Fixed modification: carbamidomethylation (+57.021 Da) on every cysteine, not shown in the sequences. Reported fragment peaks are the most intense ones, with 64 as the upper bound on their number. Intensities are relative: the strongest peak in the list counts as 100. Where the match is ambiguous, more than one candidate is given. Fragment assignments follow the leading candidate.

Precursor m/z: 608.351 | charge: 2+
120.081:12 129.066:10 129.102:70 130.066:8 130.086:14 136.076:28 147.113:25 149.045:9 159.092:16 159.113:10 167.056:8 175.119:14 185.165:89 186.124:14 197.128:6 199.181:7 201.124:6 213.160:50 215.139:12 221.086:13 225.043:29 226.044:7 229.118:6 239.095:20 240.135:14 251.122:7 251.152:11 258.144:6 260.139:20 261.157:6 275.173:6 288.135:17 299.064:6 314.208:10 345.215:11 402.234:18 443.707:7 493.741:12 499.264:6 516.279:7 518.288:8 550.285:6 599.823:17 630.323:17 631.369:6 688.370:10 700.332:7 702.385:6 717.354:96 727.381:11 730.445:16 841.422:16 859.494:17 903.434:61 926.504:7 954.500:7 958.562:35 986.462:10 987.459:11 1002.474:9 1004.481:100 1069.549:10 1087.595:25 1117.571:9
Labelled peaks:
- y1, 175.119
- y4, 518.288
- y5, 631.369
- y6, 730.445
- y7, 859.494
- y8, 958.562
- y9, 1087.595
- b2, 258.144
- b2-H2O, 240.135
Best hit: KEVEVIETIR, fairly high, 90%
Explained intensity: 12%
Bonds covered: 7 of 9
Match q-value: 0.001

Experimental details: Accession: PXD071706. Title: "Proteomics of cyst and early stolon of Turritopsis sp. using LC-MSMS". Recorded for this sample: organism: Turritopsis sp; material: cyst; treatment: mechanical injury. The digestion used trypsin. Spectra were recorded on LTQ Orbitrap using HCD fragmentation.